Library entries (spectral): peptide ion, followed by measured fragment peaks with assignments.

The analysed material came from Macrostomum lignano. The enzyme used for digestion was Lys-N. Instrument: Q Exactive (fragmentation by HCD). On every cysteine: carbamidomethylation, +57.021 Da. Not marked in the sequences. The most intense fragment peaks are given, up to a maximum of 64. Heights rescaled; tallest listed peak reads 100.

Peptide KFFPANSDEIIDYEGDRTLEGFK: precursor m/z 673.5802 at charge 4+
"102.056","31" (E immonium)
"104.053","14"
"110.072","10"
"120.081","78" (F immonium)
"129.103","97" (y1-H2O)
"130.087","28" (y1-NH3)
"136.076","49" (Y immonium)
"141.102","9" (int. PA-CO)
"147.113","44" (y1)
"155.082","13"
"159.092","15"
"166.087","15"
"169.097","13" (int. PA)
"178.054","13"
"197.129","8" (int. TL-H2O)
"199.181","17"
"201.124","16" (int. ID-CO)
"203.067","13" (int. SD)
"215.139","16" (int. TL)
"228.135","8"
"229.119","19" (int. ID)
"231.150","25"
"238.119","12"
"243.134","10" (int. EI)
"245.077","18" (int. DE)
"251.103","18"
"256.129","11"
"276.171","9" (b2)
"283.140","17" (int. PAN)
"294.182","15" (y2)
"332.109","12" (int. SDE)
"351.203","37" (y3)
"405.229","17" (b3-H2O)
"423.240","46" (b3)
"480.246","8" (y4)
"485.200","24" (int. PANSD)
"511.768","13" (y9++)
"571.341","24"
"576.289","10" (y10++)
"591.330","20" (b5)
"614.242","15" (int. PANSDE)
"620.316","10"
"627.883","11"
"657.821","70" (y11++)
"692.405","17"
"705.373","11" (b6)
"715.335","88" (y12++)
"771.877","100" (y13++)
"806.418","20"
"828.419","24" (y14++)
"850.476","9" (y7)
"892.940","13" (y15++)
"907.432","15" (b8)
"921.444","25"
"1019.448","10" (b9-NH3)
"1022.539","12"
"1036.474","39" (b9)
"1052.484","9"
"1079.465","8"
"1141.671","11"
"1149.558","12" (b10)
"1151.570","9" (y10)
"1192.547","10"
"1429.661","9" (y12)
Est. probability: 99%

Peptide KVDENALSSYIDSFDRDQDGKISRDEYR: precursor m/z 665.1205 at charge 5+
"101.072","11" (Q immonium)
"116.071","6"
"120.081","32" (F immonium)
"129.102","67"
"136.076","100" (Y immonium)
"147.077","7"
"148.061","7"
"159.092","7"
"166.087","24"
"175.119","14" (y1)
"183.149","11"
"201.124","8" (int. LS)
"211.144","12" (b2-NH3)
"213.124","6"
"223.108","18" (int. SY-CO)
"230.114","9"
"242.150","11"
"249.160","11"
"251.103","6" (int. SY)
"276.135","22"
"277.119","21"
"294.145","11"
"310.213","9"
"320.124","9"
"329.164","9" (b6++)
"338.182","59" (y2)
"361.154","6"
"362.157","7"
"430.157","11" (int. DENA)
"467.225","15" (y3)
"472.241","6" (b4)
"519.293","6"
"546.605","19" (y13+++)
"562.297","65" (y9++)
"569.257","15" (b5-NH3)
"586.284","21" (b5)
"629.328","9" (a6)
"633.971","7" (y15+++)
"640.294","20" (b6-NH3)
"657.321","83" (b6)
"662.981","58" (y16+++)
"683.840","15" (y11++)
"695.651","11"
"701.324","94" (y17+++)
"733.345","6"
"739.018","69" (y18+++)
"770.406","13" (b7)
"782.993","6"
"785.929","6"
"793.373","33" (y19+++)
"793.939","13"
"816.711","7"
"822.384","40" (y20+++)
"839.721","8"
"845.386","8"
"845.724","14"
"850.480","13"
"851.395","84" (y21+++)
"889.089","6" (y22+++)
"926.460","10" (b9-H2O)
"944.470","9" (b9)
"1043.475","8"
"1107.533","6" (b10)
"1108.002","6"
Est. probability: 99%

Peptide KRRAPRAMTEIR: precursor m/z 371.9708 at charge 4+
"102.056","21" (E immonium)
"104.053","18" (M immonium)
"110.072","16"
"112.087","18" (R-NH3 immonium)
"115.087","14"
"116.071","14"
"118.087","13"
"129.103","46"
"130.050","7"
"158.093","19" (y1-NH3)
"175.119","60" (y1)
"221.156","10" (b3++)
"242.677","8"
"255.837","12" (b6+++)
"271.176","9" (y2-NH3)
"285.010","7"
"286.010","14"
"288.203","100" (y2)
"292.188","10"
"347.547","7"
"356.071","23"
"357.210","8"
"360.964","11"
"363.212","8"
"363.458","24"
"363.708","18"
"366.226","9"
"367.468","6" (precursor-H2O++++)
"367.714","44" (precursor-NH3++++)
"367.965","35" (precursor-NH3++++ iso1)
"374.738","11" (b6-NH3++)
"377.241","8"
"385.219","7"
"387.746","11"
"390.561","19"
"391.237","7"
"396.260","40"
"399.236","14" (y3-H2O)
"399.894","29" (b10+++)
"401.744","13"
"410.257","26" (b7-NH3++)
"417.246","32" (y3)
"423.266","13"
"431.779","16"
"437.780","9"
"443.593","8"
"447.251","8"
"447.767","14"
"453.268","7"
"461.781","9"
"467.265","7"
"470.273","16"
"475.778","16" (b8-NH3++)
"479.767","9"
"484.609","7"
"487.267","11" (y8++)
"489.950","17"
"498.783","16"
"512.303","7"
"517.297","11"
"518.294","33" (y4)
"522.785","13" (y9++)
"590.823","14" (b10-NH3++)
"599.336","8" (b10++)
Est. probability: 99%

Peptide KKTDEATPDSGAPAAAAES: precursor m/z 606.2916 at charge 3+
"101.072","9"
"101.108","6" (a1)
"102.056","42" (E immonium)
"106.050","40" (y1)
"110.072","23"
"112.088","6"
"115.087","12"
"116.071","8"
"120.081","13"
"127.087","5"
"129.103","100" (b2++)
"130.050","9"
"133.043","6"
"133.061","14"
"136.076","10"
"141.102","11"
"143.082","10"
"147.077","6"
"156.077","8"
"169.097","21"
"171.077","62"
"173.092","13"
"175.119","14"
"186.124","5"
"189.087","6"
"199.072","15"
"201.087","27"
"211.351","8"
"213.088","16"
"217.082","58" (y2-H2O)
"222.124","5"
"227.103","6"
"235.093","8" (y2)
"239.151","19"
"240.135","44" (int. APA)
"257.161","9"
"288.119","8" (y3-H2O)
"300.119","11" (int. PDS)
"311.172","15" (int. APAA)
"382.209","7" (int. PAAAA)
"400.183","9"
"428.178","16" (int. PDSGA)
"544.773","18"
"566.267","9"
"598.284","5" (y7-H2O)
"601.290","17" (b12++)
"602.837","6"
"649.815","5" (b13++)
"667.304","6"
"685.334","22" (b14++)
"711.846","6" (b15-H2O++)
"715.885","53"
"720.853","28" (b15++)
"747.368","6" (b16-H2O++)
"756.373","18" (b16++)
"774.401","12" (b7)
"779.932","17"
"780.434","18"
"789.431","5"
"791.891","6" (b17++)
"843.959","6"
"890.472","6"
"918.469","28"
"1201.570","11" (b12)
Est. probability: 99%